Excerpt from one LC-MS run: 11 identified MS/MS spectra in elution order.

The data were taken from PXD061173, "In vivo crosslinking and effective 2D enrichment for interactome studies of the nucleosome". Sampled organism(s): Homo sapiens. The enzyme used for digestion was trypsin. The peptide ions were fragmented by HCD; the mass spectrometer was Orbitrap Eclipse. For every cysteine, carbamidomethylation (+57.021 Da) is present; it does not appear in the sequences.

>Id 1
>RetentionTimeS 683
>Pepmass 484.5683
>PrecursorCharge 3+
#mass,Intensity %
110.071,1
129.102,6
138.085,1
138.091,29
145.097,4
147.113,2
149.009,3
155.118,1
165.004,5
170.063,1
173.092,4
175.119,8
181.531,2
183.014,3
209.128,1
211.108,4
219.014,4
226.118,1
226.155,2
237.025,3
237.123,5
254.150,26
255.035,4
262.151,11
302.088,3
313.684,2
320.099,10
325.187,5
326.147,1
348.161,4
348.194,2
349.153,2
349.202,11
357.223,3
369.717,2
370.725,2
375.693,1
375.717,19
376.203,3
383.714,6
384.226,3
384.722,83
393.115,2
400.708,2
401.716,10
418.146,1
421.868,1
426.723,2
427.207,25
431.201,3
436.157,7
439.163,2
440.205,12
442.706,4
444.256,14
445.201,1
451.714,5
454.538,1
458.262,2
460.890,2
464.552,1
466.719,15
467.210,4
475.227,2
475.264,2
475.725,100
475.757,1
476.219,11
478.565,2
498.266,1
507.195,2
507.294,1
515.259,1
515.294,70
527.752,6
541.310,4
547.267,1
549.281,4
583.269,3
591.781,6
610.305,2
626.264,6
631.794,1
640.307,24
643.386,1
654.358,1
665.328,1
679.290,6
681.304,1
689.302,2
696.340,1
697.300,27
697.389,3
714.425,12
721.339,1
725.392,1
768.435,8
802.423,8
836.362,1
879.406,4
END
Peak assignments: 110.07 [immonium H] | 145.10 [a2] | 173.09 [b2] | 175.12 [y1] | 427.21 [y11(3+)] | 460.89 [y12(3+)] | 478.57 [precursor-18(3+)] | 527.75 [y9(2+)] | 583.27 [y10-17(2+)] | 591.78 [y10(2+)] | 610.31 [y6] | 631.79 [y11-17(2+)] | 640.31 [y11(2+)]
Top hit: ATPQCQRPHGSGR
Conf.: fairly confident

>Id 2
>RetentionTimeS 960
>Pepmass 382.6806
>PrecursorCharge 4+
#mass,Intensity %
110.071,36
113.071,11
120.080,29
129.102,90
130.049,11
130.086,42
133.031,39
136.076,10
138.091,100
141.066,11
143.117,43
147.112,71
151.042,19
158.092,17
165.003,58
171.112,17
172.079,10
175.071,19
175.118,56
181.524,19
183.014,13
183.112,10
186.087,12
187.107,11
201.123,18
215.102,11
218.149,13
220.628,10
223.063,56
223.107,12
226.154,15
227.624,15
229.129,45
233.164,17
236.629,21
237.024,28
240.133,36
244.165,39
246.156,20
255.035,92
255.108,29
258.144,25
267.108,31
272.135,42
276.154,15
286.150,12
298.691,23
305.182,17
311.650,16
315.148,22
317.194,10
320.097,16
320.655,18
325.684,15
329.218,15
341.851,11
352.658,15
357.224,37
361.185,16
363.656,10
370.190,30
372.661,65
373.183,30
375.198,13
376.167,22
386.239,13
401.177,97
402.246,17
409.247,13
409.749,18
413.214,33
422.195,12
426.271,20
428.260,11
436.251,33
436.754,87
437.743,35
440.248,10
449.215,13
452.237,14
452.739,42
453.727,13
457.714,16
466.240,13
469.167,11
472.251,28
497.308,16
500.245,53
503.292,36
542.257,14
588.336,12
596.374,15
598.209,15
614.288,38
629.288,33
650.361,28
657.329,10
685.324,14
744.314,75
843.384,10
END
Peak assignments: 110.07 [immonium H] | 129.10 [y1-18] | 130.09 [y1-17] | 147.11 [y1] | 255.11 [b2-17] | 258.14 [y2-18] | 272.14 [b2] | 276.15 [y2] | 315.15 [y5(2+)] | 363.66 [y6-18(2+)] | 372.66 [y6(2+)] | 373.18 [a3] | 401.18 [b3] | 413.21 [y3] | 422.20 [y7(2+)] | 457.71 [y8(2+)] | 469.17 [internal DSEH] | 472.25 [a4] | 500.25 [b4] | 542.26 [y4] | 614.29 [b5] | 629.29 [y5] | 657.33 [a6] | 685.32 [b6] | 744.31 [y6] | 843.38 [y7]
Top hit: DREVNAVDSEHEK
Conf.: confident

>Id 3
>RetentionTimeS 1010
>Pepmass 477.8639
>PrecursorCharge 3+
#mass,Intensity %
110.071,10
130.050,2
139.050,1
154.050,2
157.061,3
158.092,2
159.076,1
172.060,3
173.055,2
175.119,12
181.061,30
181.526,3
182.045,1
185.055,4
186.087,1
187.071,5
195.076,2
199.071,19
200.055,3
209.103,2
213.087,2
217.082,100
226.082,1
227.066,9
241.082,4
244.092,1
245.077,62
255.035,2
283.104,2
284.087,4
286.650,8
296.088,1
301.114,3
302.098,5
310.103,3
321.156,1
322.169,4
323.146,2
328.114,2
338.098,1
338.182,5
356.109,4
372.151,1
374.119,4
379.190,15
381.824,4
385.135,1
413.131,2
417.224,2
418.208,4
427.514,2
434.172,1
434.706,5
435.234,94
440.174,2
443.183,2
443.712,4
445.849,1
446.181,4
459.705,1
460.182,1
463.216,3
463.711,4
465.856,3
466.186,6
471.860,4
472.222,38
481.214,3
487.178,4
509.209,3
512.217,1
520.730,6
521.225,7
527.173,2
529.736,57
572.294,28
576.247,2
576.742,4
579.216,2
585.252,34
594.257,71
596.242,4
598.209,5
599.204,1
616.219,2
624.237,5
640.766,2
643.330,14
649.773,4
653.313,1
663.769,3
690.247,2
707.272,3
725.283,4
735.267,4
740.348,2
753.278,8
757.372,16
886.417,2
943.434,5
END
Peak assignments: 110.07 [immonium H] | 158.09 [y1-17] | 159.08 [internal GE-28] | 173.06 [internal DG] | 175.12 [y1] | 186.09 [internal NA] | 187.07 [internal GE] | 209.10 [internal AH] | 217.08 [a2] | 226.08 [internal EN-18] | 227.07 [b2-18] | 244.09 [internal EN] | 245.08 [b2] | 283.10 [internal GEN-18] | 284.09 [internal EDG-18] | 286.65 [y4(2+)] | 301.11 [internal GEN] | 302.10 [internal EDG] | 321.16 [y2-17] | 322.17 [y5(2+)] | 323.15 [internal NAH] | 338.18 [y2] | 356.11 [b3-18] | 372.15 [internal GENA] | 374.12 [b3] | 379.19 [y6(2+)] | 417.22 [y3-18] | 418.21 [y3-17] | 434.71 [y7-18(2+)] | 435.23 [y3] | 443.71 [y7(2+)] | 463.22 [y8-18(2+)] | 463.71 [y8-17(2+)] | 471.86 [precursor-18(3+)] | 472.22 [y8(2+)] | 520.73 [y9-18(2+)] | 521.23 [y9-17(2+)] | 529.74 [y9(2+)] | 572.29 [y4] | 585.25 [y10-18(2+)] | 594.26 [y10(2+)] | 643.33 [y5] | 649.77 [y11-18(2+)] | 740.35 [y6-17] | 757.37 [y6] | 886.42 [y7] | 943.43 [y8]
Top hit: DEEDGENAHPYR
Conf.: confident

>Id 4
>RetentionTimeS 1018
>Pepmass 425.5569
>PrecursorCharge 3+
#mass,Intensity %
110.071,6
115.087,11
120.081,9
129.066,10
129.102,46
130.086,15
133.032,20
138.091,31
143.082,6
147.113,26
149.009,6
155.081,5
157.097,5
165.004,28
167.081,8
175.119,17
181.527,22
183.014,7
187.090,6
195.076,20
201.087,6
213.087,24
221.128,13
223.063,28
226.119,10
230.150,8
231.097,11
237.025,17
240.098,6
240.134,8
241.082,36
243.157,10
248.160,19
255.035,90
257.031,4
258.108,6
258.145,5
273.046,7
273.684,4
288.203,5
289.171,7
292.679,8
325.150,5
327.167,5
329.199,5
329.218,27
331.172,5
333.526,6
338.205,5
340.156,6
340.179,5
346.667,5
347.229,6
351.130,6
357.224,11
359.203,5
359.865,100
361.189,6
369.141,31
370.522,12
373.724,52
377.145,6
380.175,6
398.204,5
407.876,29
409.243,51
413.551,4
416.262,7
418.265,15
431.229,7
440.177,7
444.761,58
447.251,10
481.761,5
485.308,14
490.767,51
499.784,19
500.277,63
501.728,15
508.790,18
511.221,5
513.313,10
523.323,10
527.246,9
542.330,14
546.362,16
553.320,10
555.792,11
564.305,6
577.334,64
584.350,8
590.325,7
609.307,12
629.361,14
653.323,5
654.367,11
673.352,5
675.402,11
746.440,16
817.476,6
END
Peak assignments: 129.10 [y1-18] | 130.09 [y1-17] | 147.11 [y1] | 230.15 [y2-18] | 231.10 [a2] | 241.08 [b2-18] | 248.16 [y2] | 273.68 [y5(2+)] | 329.20 [y6-18(2+)] | 329.22 [y3-18] | 338.21 [y6(2+)] | 347.23 [y3] | 369.14 [b3-18] | 373.72 [y7(2+)] | 409.24 [y8(2+)] | 418.27 [y4] | 440.18 [b4-18] | 444.76 [y9(2+)] | 499.78 [y10-18(2+)] | 500.28 [y10-17(2+)] | 508.79 [y10(2+)] | 546.36 [y5] | 564.31 [y11-18(2+)] | 675.40 [y6] | 746.44 [y7] | 817.48 [y8]
Top hit: EEQAAAEKAVTK
Conf.: confident

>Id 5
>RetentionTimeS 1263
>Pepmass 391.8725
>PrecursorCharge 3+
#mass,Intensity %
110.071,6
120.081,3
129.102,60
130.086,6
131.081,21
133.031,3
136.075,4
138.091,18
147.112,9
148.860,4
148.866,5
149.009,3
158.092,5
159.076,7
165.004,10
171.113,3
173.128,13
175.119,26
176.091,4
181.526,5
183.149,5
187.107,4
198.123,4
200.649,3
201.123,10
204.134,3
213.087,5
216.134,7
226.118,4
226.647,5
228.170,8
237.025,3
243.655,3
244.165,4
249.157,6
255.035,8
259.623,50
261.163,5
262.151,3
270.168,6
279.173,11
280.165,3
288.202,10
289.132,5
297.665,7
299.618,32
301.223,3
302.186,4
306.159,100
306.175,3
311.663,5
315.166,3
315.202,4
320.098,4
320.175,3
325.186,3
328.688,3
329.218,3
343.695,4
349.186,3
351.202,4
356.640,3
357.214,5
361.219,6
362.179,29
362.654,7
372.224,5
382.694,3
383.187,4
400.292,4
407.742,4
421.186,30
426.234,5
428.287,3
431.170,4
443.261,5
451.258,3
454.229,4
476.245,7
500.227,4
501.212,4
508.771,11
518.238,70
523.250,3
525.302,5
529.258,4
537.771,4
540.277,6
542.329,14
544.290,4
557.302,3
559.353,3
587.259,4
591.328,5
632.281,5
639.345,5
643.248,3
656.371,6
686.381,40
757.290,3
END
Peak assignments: 158.09 [y1-17] | 175.12 [y1] | 228.17 [b2] | 259.62 [y4(2+)] | 289.13 [y2-17] | 306.16 [y2] | 315.17 [internal SIN] | 315.20 [b3] | 320.18 [b6-17(2+)] | 328.69 [b6(2+)] | 329.22 [internal KSI] | 400.29 [a4] | 421.19 [y3] | 428.29 [b4] | 443.26 [internal KSIN] | 500.23 [y4-18] | 501.21 [y4-17] | 518.24 [y4] | 525.30 [b5-17] | 529.26 [y9-17(2+)] | 537.77 [y9(2+)] | 542.33 [b5] | 632.28 [y5] | 639.35 [b6-17] | 656.37 [b6]
Top hit: VKSINNPDMR
Conf.: confident

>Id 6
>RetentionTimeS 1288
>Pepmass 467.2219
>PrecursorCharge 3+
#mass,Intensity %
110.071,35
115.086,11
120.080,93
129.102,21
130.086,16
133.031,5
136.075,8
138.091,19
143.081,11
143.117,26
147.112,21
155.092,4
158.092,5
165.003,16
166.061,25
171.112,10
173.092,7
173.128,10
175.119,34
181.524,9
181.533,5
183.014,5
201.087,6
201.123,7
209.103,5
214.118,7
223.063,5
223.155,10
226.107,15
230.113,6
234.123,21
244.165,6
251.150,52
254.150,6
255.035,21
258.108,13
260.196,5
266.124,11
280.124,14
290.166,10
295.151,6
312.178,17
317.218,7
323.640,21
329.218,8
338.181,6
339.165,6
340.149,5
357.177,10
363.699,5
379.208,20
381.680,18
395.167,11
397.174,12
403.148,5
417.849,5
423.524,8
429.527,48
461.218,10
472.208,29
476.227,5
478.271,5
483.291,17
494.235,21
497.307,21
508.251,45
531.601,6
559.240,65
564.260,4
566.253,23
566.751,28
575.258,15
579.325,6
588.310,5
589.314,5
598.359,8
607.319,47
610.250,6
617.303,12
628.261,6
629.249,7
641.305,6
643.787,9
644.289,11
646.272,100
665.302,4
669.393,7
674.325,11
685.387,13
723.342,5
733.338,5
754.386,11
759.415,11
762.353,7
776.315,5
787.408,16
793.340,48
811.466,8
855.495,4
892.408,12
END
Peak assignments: 110.07 [immonium H] | 120.08 [immonium F] | 158.09 [y1-17] | 175.12 [y1] | 223.16 [a2] | 230.11 [internal QE-28] | 251.15 [b2] | 258.11 [internal QE] | 266.12 [internal HQ] | 280.12 [y4(2+)] | 295.15 [y2-17] | 312.18 [y2] | 323.64 [y5(2+)] | 339.17 [internal QEV-18] | 357.18 [internal QEV] | 379.21 [b3] | 395.17 [internal HQE] | 397.17 [y6(2+)] | 429.53 [y10(3+)] | 461.22 [precursor-18(3+)] | 472.21 [y3] | 494.24 [internal HQEV] | 508.25 [b4] | 559.24 [y4] | 566.25 [y9-18(2+)] | 566.75 [y9-17(2+)] | 575.26 [y9(2+)] | 579.33 [a5] | 589.31 [b5-18] | 607.32 [b5] | 628.26 [y5-18] | 629.25 [y5-17] | 643.79 [y10(2+)] | 644.29 [y10(2+) M+1] | 646.27 [y5] | 754.39 [b6] | 776.32 [y6-17] | 793.34 [y6] | 892.41 [y7]
Top hit: IHQEVFSSCHR
Conf.: confident

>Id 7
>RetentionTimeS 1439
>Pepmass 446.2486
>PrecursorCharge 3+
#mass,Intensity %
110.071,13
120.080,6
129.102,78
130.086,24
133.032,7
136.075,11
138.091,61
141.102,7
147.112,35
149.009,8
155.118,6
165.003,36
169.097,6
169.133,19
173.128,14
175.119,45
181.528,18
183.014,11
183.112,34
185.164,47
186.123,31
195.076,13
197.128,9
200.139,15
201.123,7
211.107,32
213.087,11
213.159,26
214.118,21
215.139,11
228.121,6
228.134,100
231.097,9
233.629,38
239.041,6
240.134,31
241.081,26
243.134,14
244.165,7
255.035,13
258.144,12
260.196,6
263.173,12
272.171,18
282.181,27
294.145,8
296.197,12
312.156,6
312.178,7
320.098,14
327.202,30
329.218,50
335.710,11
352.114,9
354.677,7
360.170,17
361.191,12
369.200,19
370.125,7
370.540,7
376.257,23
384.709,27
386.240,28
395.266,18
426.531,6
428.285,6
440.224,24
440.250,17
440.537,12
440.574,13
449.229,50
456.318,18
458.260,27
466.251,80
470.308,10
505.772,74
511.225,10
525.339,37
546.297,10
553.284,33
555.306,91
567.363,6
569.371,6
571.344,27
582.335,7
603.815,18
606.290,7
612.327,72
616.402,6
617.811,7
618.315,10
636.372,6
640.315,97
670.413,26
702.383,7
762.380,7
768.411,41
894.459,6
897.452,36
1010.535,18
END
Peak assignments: 110.07 [immonium H] | 175.12 [y1] | 185.16 [internal VL-28] | 186.12 [internal NV-28] | 200.14 [a2] | 211.11 [b2-17] | 213.16 [internal VL] | 214.12 [internal NV] | 215.14 [internal LE-28] | 228.13 [b2] | 233.63 [y4(2+)] | 240.13 [internal EK-18] | 243.13 [internal LE] | 258.14 [internal EK] | 312.18 [y2] | 327.20 [b3] | 369.20 [y3] | 370.54 [y10(3+)] | 384.71 [y7(2+)] | 440.22 [y8-18(2+)] | 440.25 [precursor-18(3+)] | 440.57 [precursor-17(3+)] | 449.23 [y8(2+)] | 458.26 [internal LEKS] | 466.25 [y4] | 505.77 [y9(2+)] | 546.30 [y10-18(2+)] | 553.28 [y5] | 555.31 [y10(2+)] | 603.82 [y11-17(2+)] | 612.33 [y11(2+)] | 640.32 [y6] | 768.41 [y7] | 897.45 [y8] | 1010.54 [y9]
Top hit: LNVLEKSSPGHR
Conf.: confident

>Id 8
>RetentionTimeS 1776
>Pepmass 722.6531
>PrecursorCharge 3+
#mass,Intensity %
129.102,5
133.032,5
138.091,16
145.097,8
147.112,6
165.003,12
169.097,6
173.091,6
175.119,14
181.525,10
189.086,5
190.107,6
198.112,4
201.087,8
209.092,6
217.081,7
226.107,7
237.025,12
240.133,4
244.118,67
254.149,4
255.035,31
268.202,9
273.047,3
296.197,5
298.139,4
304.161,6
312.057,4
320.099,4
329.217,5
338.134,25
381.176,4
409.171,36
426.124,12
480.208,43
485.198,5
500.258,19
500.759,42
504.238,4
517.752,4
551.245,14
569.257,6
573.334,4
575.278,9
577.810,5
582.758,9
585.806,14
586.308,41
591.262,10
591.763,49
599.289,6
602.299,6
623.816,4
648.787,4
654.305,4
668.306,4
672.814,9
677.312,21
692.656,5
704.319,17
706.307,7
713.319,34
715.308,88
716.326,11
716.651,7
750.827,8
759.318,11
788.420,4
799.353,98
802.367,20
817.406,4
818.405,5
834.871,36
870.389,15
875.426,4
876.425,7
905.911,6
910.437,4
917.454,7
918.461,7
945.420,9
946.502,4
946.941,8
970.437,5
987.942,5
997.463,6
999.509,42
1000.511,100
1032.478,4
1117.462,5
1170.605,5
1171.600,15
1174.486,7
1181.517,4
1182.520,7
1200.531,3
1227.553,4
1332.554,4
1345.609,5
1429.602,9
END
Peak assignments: 175.12 [y1] | 198.11 [y3-18(2+)] | 209.09 [b2-18] | 240.13 [internal AAP] | 298.14 [internal PEA] | 338.13 [b3-18] | 409.17 [b4-18] | 480.21 [b5-18] | 485.20 [internal PGTGGD] | 551.25 [b6-18] | 569.26 [b6] | 599.29 [y5] | 706.31 [y14-18(2+)] | 715.31 [y14(2+)] | 716.65 [precursor-18(3+)] | 750.83 [y15(2+)] | 759.32 [y6] | 799.35 [y16(2+)] | 834.87 [y17(2+)] | 870.39 [y18(2+)] | 905.91 [y19(2+)] | 945.42 [y8] | 970.44 [y20(2+)] | 1117.46 [y10] | 1174.49 [y11] | 1332.55 [y13] | 1429.60 [y14]
Top hit: EPEAAAPAPGTGGDSVCGETHR
Conf.: confident

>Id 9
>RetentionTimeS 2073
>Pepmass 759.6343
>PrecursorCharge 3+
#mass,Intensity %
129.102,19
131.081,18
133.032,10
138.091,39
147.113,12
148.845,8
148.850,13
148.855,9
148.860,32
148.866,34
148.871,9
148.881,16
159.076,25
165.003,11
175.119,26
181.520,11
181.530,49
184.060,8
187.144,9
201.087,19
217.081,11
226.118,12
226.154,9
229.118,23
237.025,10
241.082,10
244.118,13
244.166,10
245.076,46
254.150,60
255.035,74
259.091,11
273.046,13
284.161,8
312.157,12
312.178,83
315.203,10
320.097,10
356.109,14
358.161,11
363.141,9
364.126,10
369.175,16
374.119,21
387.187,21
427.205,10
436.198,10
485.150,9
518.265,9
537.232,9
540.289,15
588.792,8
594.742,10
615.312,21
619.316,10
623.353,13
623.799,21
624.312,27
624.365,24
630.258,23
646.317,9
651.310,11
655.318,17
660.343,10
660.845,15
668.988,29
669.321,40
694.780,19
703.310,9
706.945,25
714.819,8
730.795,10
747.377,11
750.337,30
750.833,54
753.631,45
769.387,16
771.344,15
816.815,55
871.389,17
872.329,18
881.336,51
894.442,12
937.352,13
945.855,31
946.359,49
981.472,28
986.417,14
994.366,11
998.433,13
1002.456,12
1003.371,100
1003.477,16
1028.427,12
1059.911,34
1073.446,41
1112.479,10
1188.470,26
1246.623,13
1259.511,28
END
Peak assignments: 131.08 [a2] | 159.08 [b2] | 175.12 [y1] | 201.09 [internal EA] | 217.08 [internal DT] | 229.12 [internal LD] | 241.08 [internal EE-18] | 244.17 [a3] | 245.08 [internal DE] | 254.15 [b3-18] | 259.09 [internal EE] | 312.18 [y2] | 356.11 [internal DEE-18] | 358.16 [internal LDE] | 369.18 [b4-18] | 374.12 [internal DEE] | 387.19 [b4] | 427.21 [y3] | 436.20 [y7(2+)] | 537.23 [y9(2+)] | 540.29 [y4] | 594.74 [y10(2+)] | 630.26 [y11(2+)] | 655.32 [y5] | 694.78 [y12(2+)] | 706.95 [y18(3+)] | 753.63 [precursor-18(3+)] | 816.82 [y14(2+)] | 871.39 [y7] | 872.33 [y15-18(2+)] | 881.34 [y15(2+)] | 937.35 [y16-17(2+)] | 945.86 [y16(2+)] | 946.36 [y16(2+) M+1] | 986.42 [y8] | 994.37 [y17-18(2+)] | 1003.37 [y17(2+)] | 1059.91 [y18(2+)] | 1073.45 [y9] | 1188.47 [y10] | 1259.51 [y11]
Top hit: GTLDEEDEEADSDTDDIDHR
Conf.: confident

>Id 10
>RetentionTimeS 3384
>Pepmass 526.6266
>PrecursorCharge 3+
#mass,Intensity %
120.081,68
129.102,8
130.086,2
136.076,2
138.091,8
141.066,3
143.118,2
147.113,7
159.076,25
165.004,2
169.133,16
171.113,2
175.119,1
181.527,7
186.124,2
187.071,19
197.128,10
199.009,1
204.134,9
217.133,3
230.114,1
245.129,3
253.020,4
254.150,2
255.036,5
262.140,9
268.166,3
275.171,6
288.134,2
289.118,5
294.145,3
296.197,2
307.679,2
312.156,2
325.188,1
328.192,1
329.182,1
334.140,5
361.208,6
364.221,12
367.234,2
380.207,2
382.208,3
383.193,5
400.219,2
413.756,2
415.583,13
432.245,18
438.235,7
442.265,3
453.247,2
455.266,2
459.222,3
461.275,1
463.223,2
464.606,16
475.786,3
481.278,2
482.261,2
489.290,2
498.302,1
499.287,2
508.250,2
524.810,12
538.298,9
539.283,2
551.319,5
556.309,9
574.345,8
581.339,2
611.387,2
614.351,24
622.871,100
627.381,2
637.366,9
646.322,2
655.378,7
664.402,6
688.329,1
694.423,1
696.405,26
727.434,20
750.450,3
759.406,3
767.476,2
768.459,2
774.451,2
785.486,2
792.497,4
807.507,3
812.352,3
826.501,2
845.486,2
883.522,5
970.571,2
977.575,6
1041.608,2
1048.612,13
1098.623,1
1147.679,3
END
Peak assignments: 120.08 [immonium F] | 129.10 [y1-18] | 130.09 [y1-17] | 136.08 [immonium Y] | 138.09 [y3(2+)] | 143.12 [internal VA-28] | 147.11 [y1] | 159.08 [a2] | 169.13 [internal PV-28] | 171.11 [internal VA] | 186.12 [y2-18] | 187.07 [b2] | 197.13 [internal PV] | 204.13 [y2] | 217.13 [internal FP-28] | 245.13 [internal FP] | 268.17 [internal PVA] | 275.17 [y3] | 325.19 [internal PVAG] | 334.14 [b3] | 415.58 [y12(3+)] | 438.24 [y4] | 453.25 [internal PVAGQ] | 461.28 [internal LIYA] | 464.61 [y13(3+)] | 489.29 [y9(2+)] | 524.81 [y10(2+)] | 551.32 [y5] | 574.35 [y11(2+)] | 581.34 [internal PVAGQK] | 622.87 [y12(2+)] | 664.40 [y6] | 696.41 [y13(2+)] | 792.50 [y7] | 977.58 [y9] | 1048.61 [y10] | 1147.68 [y11]
Top hit: DAFPVAGQKLIYAGK
Conf.: confident

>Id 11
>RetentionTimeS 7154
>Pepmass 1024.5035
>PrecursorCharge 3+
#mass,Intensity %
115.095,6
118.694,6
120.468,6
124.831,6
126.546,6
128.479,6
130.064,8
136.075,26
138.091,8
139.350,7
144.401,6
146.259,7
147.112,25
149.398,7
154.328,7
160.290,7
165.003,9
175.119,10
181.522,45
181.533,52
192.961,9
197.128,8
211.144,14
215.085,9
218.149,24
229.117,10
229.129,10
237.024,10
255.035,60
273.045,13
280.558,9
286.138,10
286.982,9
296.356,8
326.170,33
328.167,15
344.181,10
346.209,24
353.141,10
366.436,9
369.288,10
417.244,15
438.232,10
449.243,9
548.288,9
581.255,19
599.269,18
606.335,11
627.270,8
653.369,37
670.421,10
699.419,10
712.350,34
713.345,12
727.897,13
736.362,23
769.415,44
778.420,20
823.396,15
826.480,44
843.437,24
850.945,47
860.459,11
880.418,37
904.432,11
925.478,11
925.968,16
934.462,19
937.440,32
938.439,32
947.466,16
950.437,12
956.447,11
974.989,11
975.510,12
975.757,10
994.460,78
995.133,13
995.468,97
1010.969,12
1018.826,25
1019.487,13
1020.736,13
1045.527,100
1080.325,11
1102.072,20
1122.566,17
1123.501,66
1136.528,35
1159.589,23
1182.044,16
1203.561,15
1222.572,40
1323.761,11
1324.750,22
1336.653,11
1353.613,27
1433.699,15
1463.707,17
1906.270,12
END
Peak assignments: 136.08 [immonium Y] | 147.11 [y1] | 197.13 [b2] | 218.15 [y2] | 286.14 [internal VEG] | 346.21 [y3] | 417.24 [y4] | 548.29 [y5] | 736.36 [y7] | 823.40 [y8] | 826.48 [b9] | 880.42 [y9] | 937.44 [y10] | 938.44 [y10 M+1] | 994.46 [y11] | 995.47 [y11 M+1] | 1018.83 [precursor-17(3+)] | 1123.50 [y12] | 1222.57 [y13] | 1353.61 [y14]
Top hit: VPLIGFAGAPWTLMTYMVEGGGSSTMAQAK
Conf.: confident